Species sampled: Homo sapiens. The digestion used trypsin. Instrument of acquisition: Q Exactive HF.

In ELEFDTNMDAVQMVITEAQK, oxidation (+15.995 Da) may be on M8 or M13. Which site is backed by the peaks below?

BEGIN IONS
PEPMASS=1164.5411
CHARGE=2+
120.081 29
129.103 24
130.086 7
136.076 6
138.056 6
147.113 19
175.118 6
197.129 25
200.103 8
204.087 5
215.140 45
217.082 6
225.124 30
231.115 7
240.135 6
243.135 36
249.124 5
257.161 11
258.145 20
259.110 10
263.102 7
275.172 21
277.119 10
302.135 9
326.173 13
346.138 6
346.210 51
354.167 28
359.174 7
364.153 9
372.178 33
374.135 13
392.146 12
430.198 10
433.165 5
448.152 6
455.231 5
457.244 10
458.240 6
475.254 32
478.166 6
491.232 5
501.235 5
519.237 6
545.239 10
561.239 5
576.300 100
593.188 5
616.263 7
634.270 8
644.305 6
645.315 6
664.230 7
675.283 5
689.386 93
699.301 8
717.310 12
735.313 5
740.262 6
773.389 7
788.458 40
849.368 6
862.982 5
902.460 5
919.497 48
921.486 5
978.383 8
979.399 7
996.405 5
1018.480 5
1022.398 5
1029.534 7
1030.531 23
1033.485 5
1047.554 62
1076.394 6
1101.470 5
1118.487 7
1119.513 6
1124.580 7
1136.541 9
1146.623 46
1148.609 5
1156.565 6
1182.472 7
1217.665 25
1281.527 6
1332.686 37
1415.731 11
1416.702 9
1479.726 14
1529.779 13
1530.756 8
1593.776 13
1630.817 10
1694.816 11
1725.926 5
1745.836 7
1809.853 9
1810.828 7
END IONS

M8 carries the modification: ELEFDTNM(+15.99)DAVQMVITEAQK. Placement on M8 fits y8+ at 919.497, y9+ at 1047.554 and y10+ at 1146.623; placement on M13 does not.

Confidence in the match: 99%
Explained peaks:
- imm F, 120.08
- y1-H2O+, 129.10
- y1-NH3+, 130.09
- y1+, 147.11
- int AQ, 200.10
- a2+, 215.14
- int DT, 217.08
- b2-H2O+, 225.12
- b2+, 243.14
- int EF-CO, 249.12
- y2-H2O+, 257.16
- y2-NH3+, 258.15
- int EF-H2O, 259.11
- int FD, 263.10
- y2+, 275.17
- int EF, 277.12
- int TEA, 302.14
- int FDT-H2O, 346.14
- y3+, 346.21
- b3-H2O+, 354.17
- int VQM, 359.17
- int FDT, 364.15
- b3+, 372.18
- int EFD-H2O, 374.14
- int EFD, 392.15
- int TEAQ, 430.20
- int NM(+15.99)DA, 448.15
- y4-H2O+, 457.24
- y4+, 475.25
- b4-H2O+, 501.24
- y5+, 576.30
- b5-H2O+, 616.26
- b5+, 634.27
- y6+, 689.39
- b6-H2O+, 717.31
- y7+, 788.46
- b7+, 849.37
- y8-NH3+, 902.46
- y8+, 919.50
- b8-H2O+, 978.38
- b8+, 996.41
- y9-H2O+, 1029.53
- y9-NH3+, 1030.53
- y9+, 1047.55
- y10+, 1146.62
- b10+, 1182.47
- y11+, 1217.67
- b11+, 1281.53
- y12+, 1332.69
- y13-CH4SO+, 1415.73
- y13+, 1479.73
- y14+, 1593.78
- y15-CH4SO+, 1630.82
- y15+, 1694.82
- y16-CH4SO+, 1745.84
- y16+, 1809.85